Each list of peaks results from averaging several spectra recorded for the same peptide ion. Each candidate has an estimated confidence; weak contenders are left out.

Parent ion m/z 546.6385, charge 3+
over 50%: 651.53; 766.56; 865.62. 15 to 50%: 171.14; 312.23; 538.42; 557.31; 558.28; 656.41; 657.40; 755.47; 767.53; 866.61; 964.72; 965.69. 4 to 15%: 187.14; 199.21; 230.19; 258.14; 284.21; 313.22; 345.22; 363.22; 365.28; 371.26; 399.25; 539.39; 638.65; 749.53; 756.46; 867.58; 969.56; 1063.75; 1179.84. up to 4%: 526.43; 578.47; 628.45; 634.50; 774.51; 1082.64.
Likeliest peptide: QFSPDVVVDLIHLR (99%)
Intensity explained: 77% | Order not shown by the fragments: Q1-S3, P4-D5, I11-R14
Ion assignments: 258.14 = b2-H2O; 345.22 = b3-H2O; 363.22 = b3; 538.42 = y4; 539.39 = y4 isotope; 557.31 = b5-H2O; 634.50 = y5-NH3; 638.65 = y11++; 651.53 = y5; 656.41 = b6-H2O; 749.53 = y6-NH3; 755.47 = y13++ or b7-H2O; 766.56 = y6; 767.53 = y6 isotope; 865.62 = y7; 866.61 = y7 isotope; 964.72 = y8; 965.69 = y8 isotope; 969.56 = b9-H2O; 1063.75 = y9; 1082.64 = b10-H2O

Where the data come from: The biological material was derived from Zea mays. Fragmented using HCD. Fragment tolerance: 0.5 m/z.